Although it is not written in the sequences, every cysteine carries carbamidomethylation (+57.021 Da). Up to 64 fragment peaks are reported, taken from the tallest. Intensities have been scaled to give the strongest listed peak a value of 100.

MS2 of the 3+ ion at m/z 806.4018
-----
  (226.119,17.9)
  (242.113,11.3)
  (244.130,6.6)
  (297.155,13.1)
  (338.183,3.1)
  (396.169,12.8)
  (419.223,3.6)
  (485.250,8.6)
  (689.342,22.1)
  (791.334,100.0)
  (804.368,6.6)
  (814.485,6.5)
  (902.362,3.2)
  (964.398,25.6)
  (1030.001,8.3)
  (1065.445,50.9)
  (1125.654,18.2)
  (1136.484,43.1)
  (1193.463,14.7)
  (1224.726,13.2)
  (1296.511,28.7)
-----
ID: GTTVSIRVPTLVNCQPCDGSGAK (90%)
Elemental formula: C99H169N31O35S2 | Calculated mass: 2416.1839 Da | Precursor mass error: -0.1 ppm | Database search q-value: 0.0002 | Taxon: Pseudomonas putida | Observed mass: 2416.184 Da | Stretches of unproven order: G1-V4, S5-L11, N13-Q15, P16-D18, G19-K23
Interpreted peaks:
226.119 → int(QP)
242.113 → b3-18
396.169 → y8^2
419.223 → y5
791.334 → y8
902.362 → y9-17
1030.001 → y19^2
1125.654 → b11
1193.463 → y11
1224.726 → b12
Probably mixed in: GVSACATCDGFFYR/2 at m/z 805.84, with b3 244.130, y2 338.183, y3 485.250, y5 689.342, y6 804.368, y7 964.398, y8 1065.445, y9 1136.484, y10 1296.511

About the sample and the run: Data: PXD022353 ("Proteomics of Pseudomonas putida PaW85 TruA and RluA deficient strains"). The sample material stems from Pseudomonas putida KT2440. Sample details: strain: PaW85 (KT2440 isogenic); material: whole cells; genotype: wild type; medium: M9 glucose + casamino acids; time: mid-log phase. For digestion, trypsin was used. The data come from LTQ Orbitrap XL.